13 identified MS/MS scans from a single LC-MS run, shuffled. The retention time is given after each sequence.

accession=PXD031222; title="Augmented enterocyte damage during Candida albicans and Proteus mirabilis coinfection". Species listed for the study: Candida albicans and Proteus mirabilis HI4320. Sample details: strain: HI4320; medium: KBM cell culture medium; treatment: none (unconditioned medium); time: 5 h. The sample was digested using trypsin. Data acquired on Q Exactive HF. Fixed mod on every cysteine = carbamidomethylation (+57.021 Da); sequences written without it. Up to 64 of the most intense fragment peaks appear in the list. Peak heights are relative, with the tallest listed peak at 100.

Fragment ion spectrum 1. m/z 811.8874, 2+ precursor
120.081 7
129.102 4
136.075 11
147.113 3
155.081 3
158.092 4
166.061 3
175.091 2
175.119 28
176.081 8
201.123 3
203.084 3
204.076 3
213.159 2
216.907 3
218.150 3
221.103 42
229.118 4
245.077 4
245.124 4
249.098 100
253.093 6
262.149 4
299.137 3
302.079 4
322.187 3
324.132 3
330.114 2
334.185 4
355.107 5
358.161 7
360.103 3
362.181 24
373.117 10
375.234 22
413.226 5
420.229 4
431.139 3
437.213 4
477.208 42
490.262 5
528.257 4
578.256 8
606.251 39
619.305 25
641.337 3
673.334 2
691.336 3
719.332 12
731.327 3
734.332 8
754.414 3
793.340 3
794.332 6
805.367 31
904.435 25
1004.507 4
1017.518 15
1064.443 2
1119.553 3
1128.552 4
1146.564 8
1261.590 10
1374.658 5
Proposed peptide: (pyro)-QHLDELVADEDLSR
Estimated probability: 99%
Fragment matches:
175.119  y1 +R
262.149  y2 +S
375.234  y3 +L
490.262  y4 +D
619.305  y5 +E
734.332  y6 +D
805.367  y7 +A
904.435  y8 +V
1017.518  y9 +L
1146.564  y10 +E
1261.590  y11 +D
249.098  b2 +(pyro)-QH
362.181  b3 +L
477.208  b4 +D
606.251  b5 +E
719.332  b6 +L
158.092  y1-NH3
245.124  y2-NH3
1128.552  y10-H2O
221.103  a2
334.185  a3
578.256  a5
691.336  a6
201.123  int. LS
213.159  int. LV
229.118  int. LD
245.077  int. DE
358.161  int. LDE
360.103  int. DED
431.139  int. ADED
RT: 105.5 min

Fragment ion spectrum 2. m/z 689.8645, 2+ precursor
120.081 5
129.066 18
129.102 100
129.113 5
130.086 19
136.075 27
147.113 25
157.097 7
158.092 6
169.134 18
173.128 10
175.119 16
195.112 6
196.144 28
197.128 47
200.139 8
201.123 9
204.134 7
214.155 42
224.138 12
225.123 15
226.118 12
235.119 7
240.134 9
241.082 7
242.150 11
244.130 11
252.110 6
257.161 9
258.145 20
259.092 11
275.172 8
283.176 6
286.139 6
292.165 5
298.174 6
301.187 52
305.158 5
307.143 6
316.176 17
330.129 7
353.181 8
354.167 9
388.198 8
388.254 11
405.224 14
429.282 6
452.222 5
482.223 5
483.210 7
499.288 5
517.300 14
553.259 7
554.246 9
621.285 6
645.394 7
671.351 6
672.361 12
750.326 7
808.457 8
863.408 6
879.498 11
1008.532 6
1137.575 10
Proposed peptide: QIEEAYKELQK
Estimated probability: 99%
Fragment matches:
147.113  y1 +K
275.172  y2 +Q
388.254  y3 +L
517.300  y4 +E
645.394  y5 +K
808.457  y6 +Y
879.498  y7 +A
1008.532  y8 +E
1137.575  y9 +E
242.150  b2 +QI
129.102  y1-H2O
130.086  y1-NH3
257.161  y2-H2O
258.145  y2-NH3
499.288  y4-H2O
224.138  b2-H2O
225.123  b2-NH3
353.181  b3-H2O
354.167  b3-NH3
482.223  b4-H2O
483.210  b4-NH3
553.259  b5-H2O
554.246  b5-NH3
214.155  a2
330.129  int. EEA
136.075  Y immonium
RT: 30.6 min

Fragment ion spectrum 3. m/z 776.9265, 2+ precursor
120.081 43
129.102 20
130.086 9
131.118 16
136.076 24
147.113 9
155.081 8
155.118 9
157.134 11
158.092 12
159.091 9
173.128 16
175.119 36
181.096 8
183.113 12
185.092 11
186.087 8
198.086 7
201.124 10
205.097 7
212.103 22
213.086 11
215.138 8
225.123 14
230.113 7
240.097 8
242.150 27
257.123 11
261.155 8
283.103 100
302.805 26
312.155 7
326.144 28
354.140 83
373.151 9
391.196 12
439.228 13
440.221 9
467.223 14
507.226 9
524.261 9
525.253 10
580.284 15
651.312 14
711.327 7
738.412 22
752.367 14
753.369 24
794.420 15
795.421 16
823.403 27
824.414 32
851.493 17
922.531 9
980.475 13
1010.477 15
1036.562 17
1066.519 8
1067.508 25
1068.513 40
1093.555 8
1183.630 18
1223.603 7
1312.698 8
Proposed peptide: LQQFNAITLTTFR
Estimated probability: 99%
Fragment matches:
175.119  y1 +R
738.412  y6
851.493  y7 +I
922.531  y8 +A
1036.562  y9 +N
1183.630  y10 +F
242.150  b2 +LQ
158.092  y1-NH3
225.123  b2-NH3
120.081  F immonium
RT: 138.7 min

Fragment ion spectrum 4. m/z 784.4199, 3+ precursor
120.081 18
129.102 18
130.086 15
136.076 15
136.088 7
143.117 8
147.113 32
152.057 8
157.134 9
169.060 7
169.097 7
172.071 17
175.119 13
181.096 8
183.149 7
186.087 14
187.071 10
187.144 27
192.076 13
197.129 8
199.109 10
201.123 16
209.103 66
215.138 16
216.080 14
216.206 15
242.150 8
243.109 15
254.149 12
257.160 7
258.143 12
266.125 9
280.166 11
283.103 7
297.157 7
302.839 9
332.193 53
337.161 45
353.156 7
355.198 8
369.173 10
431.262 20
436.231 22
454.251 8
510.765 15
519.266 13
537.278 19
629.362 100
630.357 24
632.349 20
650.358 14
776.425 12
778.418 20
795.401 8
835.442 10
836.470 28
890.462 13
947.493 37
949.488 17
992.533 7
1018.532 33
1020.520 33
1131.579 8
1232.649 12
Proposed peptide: AHQVTLQGNAVTLAGNFPTVGQK
Estimated probability: 99%
Fragment matches:
147.113  y1 +K
332.193  y3 +GQ
431.262  y4 +V
629.362  y6 +PT
776.425  y7 +F
947.493  y9 +GN
1018.532  y10 +A
209.103  b2 +AH
337.161  b3 +Q
436.231  b4 +V
537.278  b5 +T
650.358  b6 +L
778.418  b7 +Q
835.442  b8 +G
949.488  b9 +N
1020.520  b10 +A
510.765  b10++
129.102  y1-H2O
130.086  y1-NH3
257.160  y2-H2O
258.143  y2-NH3
519.266  b5-H2O
632.349  b6-H2O
992.533  a10
172.071  int. GN
181.096  int. PT-H2O
186.087  int. QG
187.144  int. TL-CO
197.129  int. TL-H2O
199.109  int. PT
201.123  int. VT
215.138  int. TL
242.150  int. LQ
243.109  int. GNA
266.125  int. HQ
355.198  int. PTVG
120.081  F immonium
RT: 108.3 min

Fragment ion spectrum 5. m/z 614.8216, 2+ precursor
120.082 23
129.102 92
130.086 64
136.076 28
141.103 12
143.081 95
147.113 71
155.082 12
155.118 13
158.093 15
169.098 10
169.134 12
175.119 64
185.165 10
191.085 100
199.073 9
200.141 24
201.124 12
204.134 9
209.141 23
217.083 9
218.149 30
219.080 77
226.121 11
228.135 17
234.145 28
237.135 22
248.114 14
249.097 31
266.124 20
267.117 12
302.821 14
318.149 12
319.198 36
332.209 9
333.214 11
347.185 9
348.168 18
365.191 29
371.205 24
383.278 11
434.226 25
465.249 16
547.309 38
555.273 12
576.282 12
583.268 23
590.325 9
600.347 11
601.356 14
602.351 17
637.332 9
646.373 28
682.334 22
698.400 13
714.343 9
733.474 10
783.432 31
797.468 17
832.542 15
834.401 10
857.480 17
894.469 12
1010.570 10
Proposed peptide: SMVQHVIDTAK
Estimated probability: 99%
Fragment matches:
147.113  y1 +K
218.149  y2 +A
319.198  y3 +T
434.226  y4 +D
547.309  y5 +I
646.373  y6 +V
783.432  y7 +H
1010.570  y9 +VQ
219.080  b2 +SM
318.149  b3 +V
583.268  b5 +QH
682.334  b6 +V
129.102  y1-H2O
130.086  y1-NH3
200.141  y2-H2O
201.124  y2-NH3
894.469  y8-NH3
191.085  a2
555.273  a5
365.191  int. VQH
465.249  int. HVID
RT: 31.6 min

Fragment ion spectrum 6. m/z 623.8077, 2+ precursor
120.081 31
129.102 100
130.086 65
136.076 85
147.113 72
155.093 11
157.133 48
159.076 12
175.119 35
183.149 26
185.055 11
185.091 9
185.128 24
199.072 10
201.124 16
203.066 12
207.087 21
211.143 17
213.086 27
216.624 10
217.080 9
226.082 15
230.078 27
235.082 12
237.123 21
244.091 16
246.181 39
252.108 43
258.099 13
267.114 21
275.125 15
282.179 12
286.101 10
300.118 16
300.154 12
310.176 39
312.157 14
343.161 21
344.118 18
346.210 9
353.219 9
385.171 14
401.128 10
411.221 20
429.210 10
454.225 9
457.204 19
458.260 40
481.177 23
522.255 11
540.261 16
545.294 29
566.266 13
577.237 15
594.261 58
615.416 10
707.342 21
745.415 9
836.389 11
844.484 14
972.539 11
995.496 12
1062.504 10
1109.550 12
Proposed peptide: HNDNLIETYK
Estimated probability: 99%
Fragment matches:
147.113  y1 +K
310.176  y2 +Y
411.221  y3 +T
540.261  y4 +E
995.496  y8
1109.550  y9 +N
252.108  b2 +HN
481.177  b4 +DN
594.261  b5 +L
707.342  b6 +I
836.389  b7 +E
129.102  y1-H2O
130.086  y1-NH3
522.255  y4-H2O
235.082  b2-NH3
577.237  b5-NH3
566.266  a5
343.161  int. DNL
344.118  int. NDN
457.204  int. NDNL
136.076  Y immonium
RT: 27.6 min

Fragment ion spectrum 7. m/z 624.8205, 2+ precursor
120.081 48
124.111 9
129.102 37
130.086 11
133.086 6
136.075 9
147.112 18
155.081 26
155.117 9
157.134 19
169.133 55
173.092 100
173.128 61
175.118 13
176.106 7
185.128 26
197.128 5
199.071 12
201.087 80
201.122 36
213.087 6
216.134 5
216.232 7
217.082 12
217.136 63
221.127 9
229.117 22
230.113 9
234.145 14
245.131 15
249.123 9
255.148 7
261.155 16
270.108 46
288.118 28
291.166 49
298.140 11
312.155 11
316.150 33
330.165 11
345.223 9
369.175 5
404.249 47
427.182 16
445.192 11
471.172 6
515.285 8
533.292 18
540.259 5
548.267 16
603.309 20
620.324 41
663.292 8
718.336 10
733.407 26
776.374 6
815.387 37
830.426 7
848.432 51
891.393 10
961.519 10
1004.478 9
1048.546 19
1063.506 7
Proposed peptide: AESIDLSELGSK
Estimated probability: 99%
Fragment matches:
147.112  y1 +K
234.145  y2 +S
291.166  y3 +G
404.249  y4 +L
533.292  y5 +E
620.324  y6 +S
733.407  y7 +L
848.432  y8 +D
961.519  y9 +I
1048.546  y10 +S
201.087  b2 +AE
288.118  b3 +S
129.102  y1-H2O
130.086  y1-NH3
216.134  y2-H2O
515.285  y5-H2O
830.426  y8-H2O
270.108  b3-H2O
173.092  a2
173.128  int. SI-CO
199.071  int. ES-H2O
201.122  int. SI
217.082  int. ES
229.117  int. ID
298.140  int. SID-H2O
312.155  int. ESI-H2O
316.150  int. SID
330.165  int. ESI
445.192  int. ESID
Probably co-isolated: IAFTPDEEIGR [z=2] - y1 175.118, b2 185.128, y3 345.223, y5 603.309, y6 718.336, y7 815.387, y9 1063.506
RT: 68.9 min

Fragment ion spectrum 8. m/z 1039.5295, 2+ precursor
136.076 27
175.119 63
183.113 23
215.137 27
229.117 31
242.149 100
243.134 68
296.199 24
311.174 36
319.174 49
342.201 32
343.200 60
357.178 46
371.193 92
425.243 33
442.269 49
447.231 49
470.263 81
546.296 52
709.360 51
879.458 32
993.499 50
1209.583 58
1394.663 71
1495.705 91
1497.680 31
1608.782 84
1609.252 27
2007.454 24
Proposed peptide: GAIEVITGQSENGLYVQGSR
Estimated probability: 99%
Fragment matches:
175.119  y1 +R
319.174  y3 +GS
447.231  y4 +Q
546.296  y5 +V
709.360  y6 +Y
879.458  y8 +GL
993.499  y9 +N
1209.583  y11 +SE
1394.663  y13 +GQ
1495.705  y14 +T
1608.782  y15 +I
242.149  b3 +GAI
371.193  b4 +E
470.263  b5 +V
215.137  int. IT
229.117  int. EV
243.134  int. IE
342.201  int. IEV
136.076  Y immonium
RT: 105.8 min

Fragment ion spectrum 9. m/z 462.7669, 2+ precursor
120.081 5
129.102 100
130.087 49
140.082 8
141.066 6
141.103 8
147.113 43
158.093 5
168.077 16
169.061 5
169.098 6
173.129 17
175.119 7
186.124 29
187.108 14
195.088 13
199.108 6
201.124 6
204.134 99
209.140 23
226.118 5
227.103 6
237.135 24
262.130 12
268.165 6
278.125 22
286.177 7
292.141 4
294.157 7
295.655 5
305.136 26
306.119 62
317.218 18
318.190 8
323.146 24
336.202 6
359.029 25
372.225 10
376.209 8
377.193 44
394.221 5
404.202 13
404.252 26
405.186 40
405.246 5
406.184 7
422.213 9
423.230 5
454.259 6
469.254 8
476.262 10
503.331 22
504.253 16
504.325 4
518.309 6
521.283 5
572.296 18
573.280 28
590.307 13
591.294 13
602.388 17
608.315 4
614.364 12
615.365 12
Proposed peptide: QGHVVSIGK
Estimated probability: 99%
Fragment matches:
147.113  y1 +K
204.134  y2 +G
317.218  y3 +I
404.252  y4 +S
602.388  y6 +VV
323.146  b3 +QGH
422.213  b4 +V
521.283  b5 +V
608.315  b6 +S
129.102  y1-H2O
130.087  y1-NH3
186.124  y2-H2O
187.108  y2-NH3
168.077  b2-H2O
169.061  b2-NH3
305.136  b3-H2O
306.119  b3-NH3
404.202  b4-H2O
405.186  b4-NH3
504.253  b5-NH3
590.307  b6-H2O
591.294  b6-NH3
295.655  b6-H2O++
158.093  a2
394.221  a4
173.129  int. SI-CO
195.088  int. GH
201.124  int. SI
209.140  int. HV-CO
237.135  int. HV
268.165  int. VVS-H2O
286.177  int. VVS
294.157  int. GHV
336.202  int. HVV
RT: 19.0 min

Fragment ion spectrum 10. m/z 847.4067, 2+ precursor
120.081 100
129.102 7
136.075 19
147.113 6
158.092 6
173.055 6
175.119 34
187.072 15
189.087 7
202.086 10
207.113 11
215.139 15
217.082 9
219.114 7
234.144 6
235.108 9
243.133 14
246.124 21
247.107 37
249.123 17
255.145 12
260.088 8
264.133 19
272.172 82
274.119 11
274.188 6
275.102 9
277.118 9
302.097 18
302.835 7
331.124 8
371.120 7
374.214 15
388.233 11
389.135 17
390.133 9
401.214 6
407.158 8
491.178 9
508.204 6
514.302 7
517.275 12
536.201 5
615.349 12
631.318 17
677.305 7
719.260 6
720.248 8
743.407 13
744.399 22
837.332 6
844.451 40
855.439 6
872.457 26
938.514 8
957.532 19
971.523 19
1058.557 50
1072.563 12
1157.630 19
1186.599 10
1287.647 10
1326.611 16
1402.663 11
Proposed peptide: QYDTNDITQTLEPR
Estimated probability: 99%
Fragment matches:
175.119  y1 +R
272.172  y2 +P
401.214  y3 +E
514.302  y4 +L
615.349  y5 +T
743.407  y6 +Q
844.451  y7 +T
957.532  y8 +I
1072.563  y9 +D
1186.599  y10 +N
1287.647  y11 +T
1402.663  y12 +D
407.158  b3 +QYD
508.204  b4 +T
158.092  y1-NH3
255.145  y2-NH3
274.119  b2-H2O
275.102  b2-NH3
390.133  b3-NH3
491.178  b4-NH3
719.260  b6-H2O
720.248  b6-NH3
264.133  a2
331.124  int. DTN
136.075  Y immonium
Probably co-isolated: FSDGEVSVQINENVR [z=2] - b2 235.108, y2 274.188, y3 388.233, y4 517.275, b5 536.201, y5 631.318, y6 744.399, y7 872.457, y8 971.523, y9 1058.557, y10 1157.630
RT: 77.5 min

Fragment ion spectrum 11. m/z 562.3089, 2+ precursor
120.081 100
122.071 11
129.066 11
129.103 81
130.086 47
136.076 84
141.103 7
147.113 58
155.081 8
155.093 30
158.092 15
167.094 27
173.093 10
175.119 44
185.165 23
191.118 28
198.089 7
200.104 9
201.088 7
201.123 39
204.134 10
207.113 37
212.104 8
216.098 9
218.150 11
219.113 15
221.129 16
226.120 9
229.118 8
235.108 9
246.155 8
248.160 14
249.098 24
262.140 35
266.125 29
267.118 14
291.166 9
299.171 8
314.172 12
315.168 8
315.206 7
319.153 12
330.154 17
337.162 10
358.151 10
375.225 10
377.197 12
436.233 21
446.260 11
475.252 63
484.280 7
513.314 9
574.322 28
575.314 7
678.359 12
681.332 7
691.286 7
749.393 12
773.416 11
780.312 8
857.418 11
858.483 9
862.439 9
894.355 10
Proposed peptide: HQAVIEAIDK
Estimated probability: 99%
Fragment matches:
147.113  y1 +K
262.140  y2 +D
375.225  y3 +I
446.260  y4 +A
858.483  y8
266.125  b2 +HQ
337.162  b3 +A
436.233  b4 +V
678.359  b6 +IE
749.393  b7 +A
129.103  y1-H2O
130.086  y1-NH3
249.098  b2-NH3
319.153  b3-H2O
299.171  int. QAV
314.172  int. IEA
RT: 25.0 min

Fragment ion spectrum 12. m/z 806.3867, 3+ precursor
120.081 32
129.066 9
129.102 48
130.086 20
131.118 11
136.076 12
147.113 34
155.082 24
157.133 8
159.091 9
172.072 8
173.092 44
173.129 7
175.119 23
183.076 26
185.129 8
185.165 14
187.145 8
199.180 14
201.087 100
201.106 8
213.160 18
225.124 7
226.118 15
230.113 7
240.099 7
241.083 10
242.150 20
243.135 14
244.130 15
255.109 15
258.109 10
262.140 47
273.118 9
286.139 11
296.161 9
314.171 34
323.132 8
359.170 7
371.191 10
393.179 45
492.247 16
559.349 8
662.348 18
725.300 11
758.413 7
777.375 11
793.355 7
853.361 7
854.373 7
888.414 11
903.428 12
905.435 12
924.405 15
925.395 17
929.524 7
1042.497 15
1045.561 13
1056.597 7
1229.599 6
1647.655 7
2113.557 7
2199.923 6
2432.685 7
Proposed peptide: EALLQEFDDKWHQDGLVMDK
Estimated probability: 99%
Fragment matches:
147.113  y1 +K
262.140  y2 +D
393.179  y3 +M
492.247  y4 +V
662.348  y6 +GL
777.375  y7 +D
905.435  y8 +Q
1042.497  y9 +H
201.087  b2 +EA
314.171  b3 +L
129.102  y1-H2O
130.086  y1-NH3
244.130  y2-H2O
888.414  y8-NH3
183.076  b2-H2O
296.161  b3-H2O
173.092  a2
157.133  int. AL-CO
185.129  int. AL
185.165  int. LV-CO
213.160  int. LV
230.113  int. QE-CO
240.099  int. QE-H2O
242.150  int. LQ
258.109  int. QE
286.139  int. DGL
371.191  int. LQE
120.081  F immonium
159.091  W immonium
RT: 142.3 min

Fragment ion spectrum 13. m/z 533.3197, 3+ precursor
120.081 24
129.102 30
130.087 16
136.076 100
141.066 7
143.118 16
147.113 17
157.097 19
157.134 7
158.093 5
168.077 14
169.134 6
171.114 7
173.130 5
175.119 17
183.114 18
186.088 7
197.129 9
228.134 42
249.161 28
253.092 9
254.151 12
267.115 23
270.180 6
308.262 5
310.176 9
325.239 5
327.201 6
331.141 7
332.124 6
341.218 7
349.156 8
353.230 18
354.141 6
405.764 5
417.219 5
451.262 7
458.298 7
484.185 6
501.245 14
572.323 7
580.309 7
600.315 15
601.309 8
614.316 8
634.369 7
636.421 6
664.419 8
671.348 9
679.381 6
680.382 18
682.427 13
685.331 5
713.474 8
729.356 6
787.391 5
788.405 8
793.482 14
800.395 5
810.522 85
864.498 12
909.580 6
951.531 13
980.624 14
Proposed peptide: QGYLGVAVPVRPTLK
Estimated probability: 99%
Fragment matches:
147.113  y1 +K
458.298  y4 +PTL
713.474  y6 +VR
810.522  y7 +P
405.764  y7++
909.580  y8 +V
980.624  y9 +A
186.088  b2 +QG
349.156  b3 +Y
129.102  y1-H2O
130.087  y1-NH3
793.482  y7-NH3
168.077  b2-H2O
331.141  b3-H2O
332.124  b3-NH3
501.245  b5-H2O
600.315  b6-H2O
601.309  b6-NH3
671.348  b7-H2O
158.093  a2
143.118  int. LG-CO
157.097  int. GV
169.134  int. VP-CO
171.114  int. LG
197.129  int. VP
228.134  int. GVA
270.180  int. LGV
327.201  int. GVAV
341.218  int. LGVA
353.230  int. PVR
664.419  int. PVRPTL
136.076  Y immonium
RT: 89.7 min